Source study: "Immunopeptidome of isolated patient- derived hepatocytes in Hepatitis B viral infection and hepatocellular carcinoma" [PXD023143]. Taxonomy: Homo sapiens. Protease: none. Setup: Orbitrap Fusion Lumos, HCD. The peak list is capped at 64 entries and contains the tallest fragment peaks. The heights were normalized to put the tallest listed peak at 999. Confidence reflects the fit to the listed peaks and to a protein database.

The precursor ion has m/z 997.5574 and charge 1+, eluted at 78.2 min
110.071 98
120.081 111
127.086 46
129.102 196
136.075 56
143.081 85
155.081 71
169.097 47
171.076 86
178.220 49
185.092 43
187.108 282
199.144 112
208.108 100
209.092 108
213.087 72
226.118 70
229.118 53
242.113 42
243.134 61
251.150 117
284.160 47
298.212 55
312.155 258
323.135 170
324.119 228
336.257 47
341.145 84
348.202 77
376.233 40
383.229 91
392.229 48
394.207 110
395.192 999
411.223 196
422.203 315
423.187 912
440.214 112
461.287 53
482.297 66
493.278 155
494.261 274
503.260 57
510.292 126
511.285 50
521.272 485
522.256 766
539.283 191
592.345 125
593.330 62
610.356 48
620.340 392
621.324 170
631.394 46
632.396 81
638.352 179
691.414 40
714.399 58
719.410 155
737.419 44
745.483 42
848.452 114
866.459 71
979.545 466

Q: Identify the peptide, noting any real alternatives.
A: QPDVVVVEL 0.99

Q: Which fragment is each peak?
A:
- b2, 226.118
- b3, 341.145
- b4, 440.214
- b5, 539.283
- b6, 638.352
- b7, 737.419
- b8, 866.459
- y2-H2O, 243.134
- b4-H2O, 422.203
- b4-NH3, 423.187
- b5-H2O, 521.272
- b5-NH3, 522.256
- b6-H2O, 620.340
- b6-NH3, 621.324
- b7-H2O, 719.410
- b8-H2O, 848.452
- a5, 511.285
- a6, 610.356
- precursor-H2O, 979.545
- int(PD-CO), 185.092
- int(VV), 199.144
- int(PD), 213.087
- int(VE), 229.118
- int(VVV), 298.212
- int(PDV), 312.155
- int(PDVV), 411.223
- int(PDVVV), 510.292

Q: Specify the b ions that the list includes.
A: b2, b3, b4, b5, b6, b7 and b8.

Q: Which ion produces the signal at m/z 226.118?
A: At m/z 226.118: b2, corresponding to the first 2 residues (QP), charge 1+.

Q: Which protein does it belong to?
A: TraB domain-containing protein (TRABD, Q9H4I3), residues 99 to 107.

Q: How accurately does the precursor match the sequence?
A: We calculate m/z 997.5564, so the error is +1.0 ppm.